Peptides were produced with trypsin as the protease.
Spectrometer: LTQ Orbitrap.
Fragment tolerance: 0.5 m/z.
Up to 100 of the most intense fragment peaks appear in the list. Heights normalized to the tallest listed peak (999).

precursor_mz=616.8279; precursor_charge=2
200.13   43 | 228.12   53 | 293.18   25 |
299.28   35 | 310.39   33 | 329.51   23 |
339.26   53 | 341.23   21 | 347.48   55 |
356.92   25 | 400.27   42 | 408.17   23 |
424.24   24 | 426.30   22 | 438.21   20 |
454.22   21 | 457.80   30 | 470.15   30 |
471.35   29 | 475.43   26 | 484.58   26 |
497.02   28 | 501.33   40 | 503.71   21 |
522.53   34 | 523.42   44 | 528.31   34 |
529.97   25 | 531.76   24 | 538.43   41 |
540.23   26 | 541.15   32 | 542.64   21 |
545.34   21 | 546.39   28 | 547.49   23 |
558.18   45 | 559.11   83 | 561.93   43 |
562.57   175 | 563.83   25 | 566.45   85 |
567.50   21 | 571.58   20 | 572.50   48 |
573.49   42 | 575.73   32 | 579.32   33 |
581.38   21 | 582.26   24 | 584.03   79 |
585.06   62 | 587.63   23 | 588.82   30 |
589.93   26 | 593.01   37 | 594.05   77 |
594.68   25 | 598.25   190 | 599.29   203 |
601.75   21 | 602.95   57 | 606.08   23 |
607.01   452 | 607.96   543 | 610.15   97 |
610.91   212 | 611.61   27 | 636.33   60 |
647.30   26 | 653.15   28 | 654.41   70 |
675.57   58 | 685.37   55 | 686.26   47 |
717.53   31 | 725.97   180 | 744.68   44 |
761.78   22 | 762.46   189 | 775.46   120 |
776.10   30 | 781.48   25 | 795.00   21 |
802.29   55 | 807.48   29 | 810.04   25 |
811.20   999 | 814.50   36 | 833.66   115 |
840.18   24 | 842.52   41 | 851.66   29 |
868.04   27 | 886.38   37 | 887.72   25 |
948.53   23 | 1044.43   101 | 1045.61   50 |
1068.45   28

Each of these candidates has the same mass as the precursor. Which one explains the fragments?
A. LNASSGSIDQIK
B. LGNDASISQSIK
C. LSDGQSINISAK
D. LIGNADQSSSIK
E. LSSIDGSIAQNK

Candidate B: LGNDASISQSIK.

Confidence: confident
Fragment annotation:
347.48	y3 +SIK
475.43	y4 +Q
562.57	y5 +S
675.57	y6 +I
762.46	y7 +S
833.66	y8 +A
400.27	b4
607.96	precursor-H2O^2+